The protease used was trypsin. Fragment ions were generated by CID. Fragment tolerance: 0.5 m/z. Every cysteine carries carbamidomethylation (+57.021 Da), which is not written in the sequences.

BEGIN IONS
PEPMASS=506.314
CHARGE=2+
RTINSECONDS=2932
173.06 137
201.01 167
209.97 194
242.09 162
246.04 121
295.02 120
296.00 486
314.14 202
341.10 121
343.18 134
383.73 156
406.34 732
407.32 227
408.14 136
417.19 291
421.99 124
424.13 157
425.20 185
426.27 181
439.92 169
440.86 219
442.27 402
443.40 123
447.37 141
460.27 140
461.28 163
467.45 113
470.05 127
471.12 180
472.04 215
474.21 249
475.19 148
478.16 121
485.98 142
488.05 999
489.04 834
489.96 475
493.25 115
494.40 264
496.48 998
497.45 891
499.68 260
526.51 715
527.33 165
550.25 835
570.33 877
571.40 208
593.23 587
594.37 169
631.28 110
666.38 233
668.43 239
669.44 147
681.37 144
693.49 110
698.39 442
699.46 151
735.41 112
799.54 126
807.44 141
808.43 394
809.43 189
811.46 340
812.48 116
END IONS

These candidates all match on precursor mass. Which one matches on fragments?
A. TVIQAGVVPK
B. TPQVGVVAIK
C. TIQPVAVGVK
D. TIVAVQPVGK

A, TVIQAGVVPK.

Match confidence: very likely, 95%
Assignments: a2 (173.06); b2 (201.01); b3 (314.14); y3 (343.18); y8²⁺ (406.34); b4-NH3 or y4-NH3 (425.20); y4 or b4 (442.27); y6 (570.33); y6 M+1 (571.40); y7-NH3 (681.37); y7 (698.39); y7 M+1 (699.46); y8 (811.46); y8 M+1 (812.48)